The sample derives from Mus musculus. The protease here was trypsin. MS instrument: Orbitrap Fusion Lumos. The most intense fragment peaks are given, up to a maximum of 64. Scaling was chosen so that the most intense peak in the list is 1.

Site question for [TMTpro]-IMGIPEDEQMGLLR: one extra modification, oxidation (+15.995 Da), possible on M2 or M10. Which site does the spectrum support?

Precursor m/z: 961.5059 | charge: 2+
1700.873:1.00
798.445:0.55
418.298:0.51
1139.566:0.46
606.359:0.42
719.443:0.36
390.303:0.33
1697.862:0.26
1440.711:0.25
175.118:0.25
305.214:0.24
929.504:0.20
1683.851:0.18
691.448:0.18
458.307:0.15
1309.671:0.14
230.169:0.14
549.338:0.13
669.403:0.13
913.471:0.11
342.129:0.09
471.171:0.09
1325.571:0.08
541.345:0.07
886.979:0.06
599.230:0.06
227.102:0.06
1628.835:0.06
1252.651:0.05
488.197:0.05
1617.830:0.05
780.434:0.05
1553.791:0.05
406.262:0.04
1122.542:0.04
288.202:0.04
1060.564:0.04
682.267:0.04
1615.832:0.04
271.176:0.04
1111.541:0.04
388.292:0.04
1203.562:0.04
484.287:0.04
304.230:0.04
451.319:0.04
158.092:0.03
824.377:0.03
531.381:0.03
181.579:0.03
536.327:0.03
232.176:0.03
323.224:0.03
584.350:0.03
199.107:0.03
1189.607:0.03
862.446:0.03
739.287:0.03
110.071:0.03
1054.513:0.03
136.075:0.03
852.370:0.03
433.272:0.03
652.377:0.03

On the basis of b2 at 549.338, b3 at 606.359 and b4 at 719.443, the site that fits is M10, not M2. The modification is located at M10, i.e. [TMTpro]-IMGIPEDEQM[Oxidation]GLLR.

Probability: 0.99
Marked peaks: 175.118 -> y1 +R, 288.202 -> y2 +L, 458.307 -> y4 +GL, 862.446 -> y7 +EQM[Oxidation], 1203.562 -> y10 +PED, 418.298 -> b1 +[TMTpro]-I, 549.338 -> b2 +M, 606.359 -> b3 +G, 719.443 -> b4 +I, 1060.564 -> b7 +PED, 1189.607 -> b8 +E, 158.092 -> y1-NH3, 271.176 -> y2-NH3, 541.345 -> y5-CH4SO, 669.403 -> y6-CH4SO, 798.445 -> y7-CH4SO, 913.471 -> y8-CH4SO, 1139.566 -> y10-CH4SO, 1252.651 -> y11-CH4SO, 1309.671 -> y12-CH4SO, 1440.711 -> y13-CH4SO, 390.303 -> a1, 691.448 -> a4, 929.504 -> prec-CH4SO(2+), 342.129 -> int PED, 471.171 -> int PEDE, 599.230 -> int PEDEQ, 305.214 -> intact tag